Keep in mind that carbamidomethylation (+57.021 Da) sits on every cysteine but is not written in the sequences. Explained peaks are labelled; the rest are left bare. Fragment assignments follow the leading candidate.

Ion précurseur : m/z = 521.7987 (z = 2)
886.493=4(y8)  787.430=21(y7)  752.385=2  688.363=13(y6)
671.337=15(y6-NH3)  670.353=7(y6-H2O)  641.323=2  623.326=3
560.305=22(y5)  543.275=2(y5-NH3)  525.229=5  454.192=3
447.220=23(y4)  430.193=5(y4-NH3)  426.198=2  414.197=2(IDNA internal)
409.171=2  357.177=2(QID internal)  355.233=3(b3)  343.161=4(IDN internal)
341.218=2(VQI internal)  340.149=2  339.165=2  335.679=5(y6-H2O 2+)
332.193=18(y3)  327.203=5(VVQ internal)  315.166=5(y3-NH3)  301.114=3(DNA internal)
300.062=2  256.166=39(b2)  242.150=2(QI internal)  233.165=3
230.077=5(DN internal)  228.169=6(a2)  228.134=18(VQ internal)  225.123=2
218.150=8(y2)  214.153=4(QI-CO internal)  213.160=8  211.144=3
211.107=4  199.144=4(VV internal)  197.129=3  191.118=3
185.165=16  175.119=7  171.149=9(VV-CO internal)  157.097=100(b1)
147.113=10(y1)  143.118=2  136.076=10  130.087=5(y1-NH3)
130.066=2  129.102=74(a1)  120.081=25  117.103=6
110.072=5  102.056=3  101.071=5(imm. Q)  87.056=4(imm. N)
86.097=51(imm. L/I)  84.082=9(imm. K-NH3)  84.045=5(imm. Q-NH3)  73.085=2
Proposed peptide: (carb)-LVVQIDNAK - near certain, 99%
Modified residues: carbamylation on the N-terminus
Precursor mass error: +0.9 ppm
Observed mass: 1041.583 Da
Order not fixed by the main ion series: none

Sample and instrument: Sample source (organism): Homo sapiens. Sample conditions: material: lung tissue; clinical group: lung squamous cell carcinoma tumor; method: label-free LC-MS/MS, Q Exactive, basic reversed-phase fractionation; fraction: bRPLC fraction 11. Digestion of the proteins employed trypsin. Tandem mass spectra were obtained by HCD.